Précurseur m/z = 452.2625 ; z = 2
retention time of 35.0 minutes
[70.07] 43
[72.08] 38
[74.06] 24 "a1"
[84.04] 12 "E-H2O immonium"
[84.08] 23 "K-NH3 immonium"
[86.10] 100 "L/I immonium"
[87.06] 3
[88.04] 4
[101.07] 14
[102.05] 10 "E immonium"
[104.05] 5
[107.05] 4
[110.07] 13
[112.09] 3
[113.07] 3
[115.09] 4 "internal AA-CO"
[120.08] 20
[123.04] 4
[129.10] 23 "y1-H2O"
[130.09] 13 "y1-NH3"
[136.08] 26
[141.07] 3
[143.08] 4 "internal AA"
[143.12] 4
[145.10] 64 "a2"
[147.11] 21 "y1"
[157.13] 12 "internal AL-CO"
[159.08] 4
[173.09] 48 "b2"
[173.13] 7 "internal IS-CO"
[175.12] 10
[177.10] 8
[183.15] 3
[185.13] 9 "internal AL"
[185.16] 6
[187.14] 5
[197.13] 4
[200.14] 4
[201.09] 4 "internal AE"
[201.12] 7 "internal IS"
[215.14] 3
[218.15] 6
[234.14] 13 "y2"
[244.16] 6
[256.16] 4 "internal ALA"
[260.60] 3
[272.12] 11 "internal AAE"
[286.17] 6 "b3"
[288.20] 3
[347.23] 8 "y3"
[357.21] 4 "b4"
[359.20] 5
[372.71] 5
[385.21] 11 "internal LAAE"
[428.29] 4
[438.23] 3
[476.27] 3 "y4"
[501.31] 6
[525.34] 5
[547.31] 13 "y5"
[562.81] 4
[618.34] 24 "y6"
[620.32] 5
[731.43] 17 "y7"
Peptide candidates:
1. TALAAEISK (0.99)
Elemental formula: C39H70N10O14
Monoisotopic mass: 902.5073 Da
Error: +3.5 ppm
Explained intensity: 63%
Bond coverage: 7 of 8
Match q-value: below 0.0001
Protein's organism: Sparus aurata
Neutral mass: 902.510 Da
Residues the ladder does not order: T1-A2

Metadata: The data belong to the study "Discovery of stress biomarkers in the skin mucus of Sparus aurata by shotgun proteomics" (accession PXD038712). This one is from Sparus aurata. Digest: trypsin. The mass spectrometer used for acquisition was Q Exactive.